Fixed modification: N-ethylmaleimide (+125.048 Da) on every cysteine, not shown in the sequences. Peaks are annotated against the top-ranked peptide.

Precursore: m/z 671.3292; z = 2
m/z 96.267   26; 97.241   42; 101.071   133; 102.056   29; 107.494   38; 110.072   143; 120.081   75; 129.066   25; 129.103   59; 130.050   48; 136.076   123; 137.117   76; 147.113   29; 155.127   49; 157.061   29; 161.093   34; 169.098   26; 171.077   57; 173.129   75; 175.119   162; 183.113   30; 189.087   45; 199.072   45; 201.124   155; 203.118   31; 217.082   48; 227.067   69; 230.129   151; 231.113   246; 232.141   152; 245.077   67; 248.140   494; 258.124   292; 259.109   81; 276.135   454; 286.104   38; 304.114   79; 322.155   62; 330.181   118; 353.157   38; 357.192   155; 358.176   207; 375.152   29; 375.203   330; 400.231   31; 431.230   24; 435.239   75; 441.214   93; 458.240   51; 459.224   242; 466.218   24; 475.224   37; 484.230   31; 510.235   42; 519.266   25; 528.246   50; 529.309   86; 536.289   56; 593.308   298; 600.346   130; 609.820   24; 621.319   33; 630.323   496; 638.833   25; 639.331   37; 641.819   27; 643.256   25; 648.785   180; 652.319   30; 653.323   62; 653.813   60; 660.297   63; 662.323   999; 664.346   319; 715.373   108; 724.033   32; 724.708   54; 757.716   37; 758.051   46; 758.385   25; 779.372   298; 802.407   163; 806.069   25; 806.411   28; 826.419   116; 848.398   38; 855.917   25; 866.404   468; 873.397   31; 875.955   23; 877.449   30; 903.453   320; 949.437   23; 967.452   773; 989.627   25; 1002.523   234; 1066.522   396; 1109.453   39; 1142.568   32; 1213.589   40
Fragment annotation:
y1 +R 175.119
y2 +M[Oxidation] 322.155
y3 +I 435.239
y4 +T 536.289
y5 +G 593.308
y6 +A 664.346
y7 +D 779.372
y8 +S 866.404
y9 +T 967.452
y9++ 484.230
y10 +V 1066.522
y11 +F 1213.589
b2 +QF 276.135
b3 +V 375.203
y5-CH4SO 529.309
y6-CH4SO 600.346
y7-CH4SO 715.373
y8-CH4SO 802.407
y8-H2O 848.398
y9-CH4SO 903.453
y9-H2O 949.437
y9-H2O++ 475.224
y10-CH4SO 1002.523
b2-H2O 258.124
b2-NH3 259.109
b3-H2O 357.192
b3-NH3 358.176
b4-H2O 458.240
b4-NH3 459.224
b6-H2O 660.297
a1 101.071
a2 248.140
p-CH4SO++ 639.331
p-H2O++ 662.323
internal-AG 129.066
internal-TS-CO 161.093
internal-TS-H2O 171.077
internal-VT-CO 173.129
internal-VT-H2O 183.113
internal-TS 189.087
internal-VT 201.124
internal-TSD-H2O 286.104
internal-TSD 304.114
internal-TSDA 375.152
F immonium 120.081
Suggested sequence: QFVTSDAGTIM[Oxidation]R
How sure: confident
Modified residues: oxidation on M11
Formula: C56H92N16O20S
Calculated monoisotopic mass: 1340.6395 Da
Error: +3.3 ppm
Share of listed intensity explained: 70%
Precursor neutral mass: 1340.644 Da
Order taken from the database: none

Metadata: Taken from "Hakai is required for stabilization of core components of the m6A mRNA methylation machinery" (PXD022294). Species of origin: Drosophila melanogaster. Conditions of this sample: strain: S2R+; material: cells; silac mix: Hakai knockdown (heavy) vs lacZ control knockdown (light), forward. Digestion: trypsin. Fragmentation by HCD; spectra measured on Q Exactive Plus.